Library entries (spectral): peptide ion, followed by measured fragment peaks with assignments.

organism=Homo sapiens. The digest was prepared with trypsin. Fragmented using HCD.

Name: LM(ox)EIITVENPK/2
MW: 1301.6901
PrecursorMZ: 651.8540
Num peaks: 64
110.071 7
120.081 16
129.102 13 y1-H2O
136.076 16
147.113 17 y1
169.133 21
180.102 92
183.114 5 int TV-H2O
185.093 5
187.142 4 int IT-CO
197.129 23 b2-CH4SO
201.125 5 int TV
213.089 6
215.140 8 int IT
221.130 8
227.139 11 y2-NH3
228.135 9
231.115 5
243.135 7 int EI
244.101 16
244.166 38 y2
249.124 5
258.146 7
260.197 5
261.126 67 b2
262.119 5
277.086 21 int M(ox)E
326.174 11 b3-CH4SO
358.210 21 y3
362.178 8 a3
390.168 83 b3
391.163 4
392.167 5
439.263 7
475.257 22 a4
487.250 19 y4
503.253 20 b4
556.343 5
557.311 6
563.312 13 y10-CH4SO²⁺
576.804 3
586.313 14 y5
595.309 17 y10²⁺
619.852 36 p-CH4SO²⁺
639.626 6
642.858 6
687.367 74 y6
697.885 3
703.382 5
777.086 11
777.420 6
800.451 96 y7
885.824 4
889.481 5
897.904 4
913.537 48 y8
975.532 7
1024.601 10
1042.297 8
1042.578 100 y9
1075.601 5
1189.655 11
1220.744 4
1239.645 3
Conf.: 0.99